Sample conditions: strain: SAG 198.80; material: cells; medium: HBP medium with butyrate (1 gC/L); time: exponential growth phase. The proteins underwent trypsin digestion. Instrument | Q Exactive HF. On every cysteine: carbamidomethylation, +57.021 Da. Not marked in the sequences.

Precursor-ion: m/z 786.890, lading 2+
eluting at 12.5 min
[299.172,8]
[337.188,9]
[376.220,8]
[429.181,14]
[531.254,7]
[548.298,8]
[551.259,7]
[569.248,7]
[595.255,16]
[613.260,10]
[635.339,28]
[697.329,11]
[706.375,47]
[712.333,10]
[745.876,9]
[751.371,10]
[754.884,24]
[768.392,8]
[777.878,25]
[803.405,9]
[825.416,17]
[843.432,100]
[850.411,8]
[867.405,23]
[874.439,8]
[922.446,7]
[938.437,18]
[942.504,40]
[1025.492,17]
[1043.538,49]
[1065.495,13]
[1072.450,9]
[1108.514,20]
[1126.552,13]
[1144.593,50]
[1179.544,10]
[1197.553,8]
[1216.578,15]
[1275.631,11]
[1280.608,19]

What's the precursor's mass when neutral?
1571.765 Da [(m/z − 1.00728) × 2].

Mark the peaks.
y3: 376.220
y5: 548.298
y6: 635.339
y7: 706.375
y8: 843.432
y9: 942.504
y10: 1043.538
y11: 1144.593
b4: 429.181
b8: 867.405
b9: 938.437
b10: 1025.492
b12: 1197.553
y8-H2O: 825.416
b6-H2O: 613.260
b7-H2O: 712.333
b8-CH4SO: 803.405
b9-CH4SO: 874.439
b11-H2O: 1108.514
b12-H2O: 1179.544
b13-H2O: 1280.608
p-H2O++: 777.878

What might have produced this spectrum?
[Gln->pyro-Glu]-QGLM[Oxidation]TTVHASTATQK
Probability correct: 99%

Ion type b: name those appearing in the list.
b4, b8, b9, b10 and b12.

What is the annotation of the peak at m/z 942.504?
Assignment for m/z 942.504: y9, i.e. the last 9 residues (VHASTATQK), charge 1+.

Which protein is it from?
Glyceraldehyde-3-phosphate dehydrogenase (PPAR00522_LOCUS9514, A0A7S0V1G1, Polytomella parva), residues 200 to 214 (other genes whose proteins hold it: 1).

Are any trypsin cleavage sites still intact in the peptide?
No missed sites.